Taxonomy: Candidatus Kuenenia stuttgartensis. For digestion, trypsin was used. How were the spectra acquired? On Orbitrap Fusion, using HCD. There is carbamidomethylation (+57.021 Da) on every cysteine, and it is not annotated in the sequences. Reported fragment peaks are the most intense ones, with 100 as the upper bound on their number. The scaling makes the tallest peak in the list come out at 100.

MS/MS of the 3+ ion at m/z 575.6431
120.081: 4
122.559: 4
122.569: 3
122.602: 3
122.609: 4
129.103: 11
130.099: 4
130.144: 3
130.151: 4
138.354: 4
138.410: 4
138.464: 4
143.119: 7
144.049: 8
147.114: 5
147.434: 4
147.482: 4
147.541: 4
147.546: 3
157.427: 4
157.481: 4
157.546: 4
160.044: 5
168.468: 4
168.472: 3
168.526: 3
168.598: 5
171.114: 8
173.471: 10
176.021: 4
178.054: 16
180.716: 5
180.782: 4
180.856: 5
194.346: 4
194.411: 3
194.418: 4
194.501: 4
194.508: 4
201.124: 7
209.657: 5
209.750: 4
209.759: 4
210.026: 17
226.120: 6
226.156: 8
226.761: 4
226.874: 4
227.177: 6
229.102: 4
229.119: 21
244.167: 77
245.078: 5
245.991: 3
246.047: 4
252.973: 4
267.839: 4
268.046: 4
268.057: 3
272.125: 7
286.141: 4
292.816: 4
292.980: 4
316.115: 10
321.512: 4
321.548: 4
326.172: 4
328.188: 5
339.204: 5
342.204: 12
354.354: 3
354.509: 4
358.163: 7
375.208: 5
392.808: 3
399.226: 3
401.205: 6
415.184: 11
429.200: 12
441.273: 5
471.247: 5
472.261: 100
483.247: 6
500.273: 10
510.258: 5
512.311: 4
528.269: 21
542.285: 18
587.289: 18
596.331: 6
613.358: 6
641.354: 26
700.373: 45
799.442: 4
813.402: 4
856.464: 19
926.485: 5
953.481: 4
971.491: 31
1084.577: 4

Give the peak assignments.
147.114 [y1 +K]; 244.167 [y2 +P]; 375.208 [y3 +M]; 472.261 [y4 +P]; 587.289 [y5 +D]; 700.373 [y6 +L]; 799.442 [y7 +V]; 856.464 [y8 +G]; 971.491 [y9 +D]; 1084.577 [y10 +I]; 171.114 [b2 +VA]; 415.184 [b4 +ED]; 528.269 [b5 +L]; 641.354 [b6 +L]; 926.485 [b9 +IDG]; 129.103 [y1-H2O]; 226.156 [y2-H2O]; 953.481 [y9-H2O]; 510.258 [b5-H2O]; 143.119 [a2]; 500.273 [a5]; 613.358 [a6]; 201.124 [DL-CO internal]; 227.177 [LL internal]; 229.102 [PM internal]; 229.119 [DL internal]; 245.078 [ED internal]; 272.125 [DGV internal]; 286.141 [IDG internal]; 316.115 [AED internal]; 326.172 [LDP internal]; 328.188 [VLD internal]; 342.204 [DLL internal]; 358.163 [EDL internal]; 399.226 [LIDG internal]; 429.200 [AEDL internal]; 471.247 [EDLL internal]

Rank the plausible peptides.
VAEDLLIDGVLDPMPK (99%)

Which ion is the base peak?
For m/z 472.261, the assignment is y4: the last 4 residues (PMPK), charge 1+.